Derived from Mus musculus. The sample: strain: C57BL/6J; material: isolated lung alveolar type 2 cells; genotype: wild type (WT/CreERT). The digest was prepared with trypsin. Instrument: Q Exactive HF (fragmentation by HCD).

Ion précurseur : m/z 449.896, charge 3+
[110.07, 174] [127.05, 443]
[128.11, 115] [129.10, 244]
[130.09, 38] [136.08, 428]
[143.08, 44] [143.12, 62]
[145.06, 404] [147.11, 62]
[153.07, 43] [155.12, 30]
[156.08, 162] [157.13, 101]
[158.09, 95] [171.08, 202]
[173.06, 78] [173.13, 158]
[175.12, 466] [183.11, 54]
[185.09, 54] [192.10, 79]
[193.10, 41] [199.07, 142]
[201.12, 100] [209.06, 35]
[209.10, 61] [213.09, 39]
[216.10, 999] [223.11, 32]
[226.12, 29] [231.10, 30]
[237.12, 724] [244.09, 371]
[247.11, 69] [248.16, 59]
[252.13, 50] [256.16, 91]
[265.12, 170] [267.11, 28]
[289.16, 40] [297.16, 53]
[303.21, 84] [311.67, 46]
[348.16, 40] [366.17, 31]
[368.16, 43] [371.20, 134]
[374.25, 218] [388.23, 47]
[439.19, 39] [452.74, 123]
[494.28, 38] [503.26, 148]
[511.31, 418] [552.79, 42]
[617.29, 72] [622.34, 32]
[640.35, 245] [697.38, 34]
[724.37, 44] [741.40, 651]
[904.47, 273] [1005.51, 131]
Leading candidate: (cam)-DAVTYTEHAKR
How sure: 80%
Next best: D(cam)AVTYTEHAKR (10%)
The fragments leave the site open.
Neutral mass: 1346.666 Da
Ions assigned, assuming the first: 110.07 = immonium H | 136.08 = immonium Y | 145.06 = a1 | 158.09 = y1-NH3 | 173.06 = b1 | 173.13 = int(VT-CO) | 175.12 = y1 | 183.11 = int(VT-H2O) | 201.12 = int(VT) | 209.10 = int(HA) | 213.09 = int(TE-H2O) | 216.10 = a2 | 231.10 = int(TE) | 237.12 = int(TY-CO) | 244.09 = b2 | 247.11 = int(TY-H2O) | 256.16 = y4^2+ | 265.12 = int(TY) | 267.11 = int(EH) | 303.21 = y2 | 311.67 = y5-H2O^2+ | 348.16 = int(TYT-H2O) | 366.17 = int(TYT) | 368.16 = int(TEH) | 371.20 = y6^2+ | 374.25 = y3 | 439.19 = int(TEHA) | 452.74 = y7^2+ | 494.28 = y4-NH3 | 503.26 = y8^2+ | 511.31 = y4 | 552.79 = y9^2+ | 622.34 = y5-H2O | 640.35 = y5 | 724.37 = y6-NH3 | 741.40 = y6 | 904.47 = y7 | 1005.51 = y8